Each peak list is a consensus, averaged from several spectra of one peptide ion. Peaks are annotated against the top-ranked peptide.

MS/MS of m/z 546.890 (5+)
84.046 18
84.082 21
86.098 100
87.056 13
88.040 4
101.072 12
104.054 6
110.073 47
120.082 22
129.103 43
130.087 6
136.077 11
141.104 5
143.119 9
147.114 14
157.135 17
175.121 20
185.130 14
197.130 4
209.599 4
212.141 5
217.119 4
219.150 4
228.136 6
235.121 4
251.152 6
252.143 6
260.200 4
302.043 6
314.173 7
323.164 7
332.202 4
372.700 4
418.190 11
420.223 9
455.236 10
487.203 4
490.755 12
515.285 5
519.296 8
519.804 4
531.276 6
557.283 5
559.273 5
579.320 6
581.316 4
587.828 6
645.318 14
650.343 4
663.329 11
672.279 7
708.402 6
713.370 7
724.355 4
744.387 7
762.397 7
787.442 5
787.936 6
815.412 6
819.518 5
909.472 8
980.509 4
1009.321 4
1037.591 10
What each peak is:
| m/z | ion |
|---|---|
| 175.12 | y(1) |
| 420.22 | y(4) |
| 557.28 | y(5) |
| 713.37 | y(7) |
| 1037.59 | y(10) |
| 519.30 | y(10)^2+ |
| 587.83 | y(11)^2+ |
| 708.40 | y(13)^2+ |
| 787.44 | y(15)^2+ |
| 136.08 | b(2)^2+ |
| 418.19 | b(3) |
| 209.60 | b(3)^2+ |
| 531.28 | b(4) |
| 645.32 | b(5) |
| 323.16 | b(5)^2+ |
| 744.39 | b(6) |
| 372.70 | b(6)^2+ |
| 815.41 | b(7) |
| 579.32 | y(11)-NH3^2+ |
| 581.32 | b(5)-CH4SO |
| 157.14 | internal AL-CO |
| 185.13 | internal AL |
| 197.13 | internal PV |
| 228.14 | internal IN |
| 235.12 | internal HP |
| 84.05 | imm. Q-NH3 |
| 84.08 | imm. K-NH3 |
| 86.10 | imm. L/I |
| 87.06 | imm. N |
| 101.07 | imm. Q |
| 104.05 | imm. M |
| 110.07 | imm. H |
| 519.80 | y(10)^2+ isotope |
| 787.94 | y(15)^2+ isotope |
ID: RNM[Oxidation]INVALNN[Deamidated]GTLQHPVKGVHTGSR
How sure: 0.85
Runners-up: RNM[Oxidation]INVALN[Deamidated]NGTLQHPVKGVHTGSR, probability 0.15
Positional isomers that this scan does not fully resolve.
Mods: oxidation on M3 and deamidation on N10; Monoisotopic mass: 2729.4144 Da; Intensity explained: 64%; Bond coverage: 14 of 24; Organism: Escherichia coli; Order taken from the database: R1-N2, L8-N10, G11-T12, L13-Q14, P16-K18, G19-V20, T22-S24

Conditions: The sample is from Escherichia coli. Dissociation method: HCD.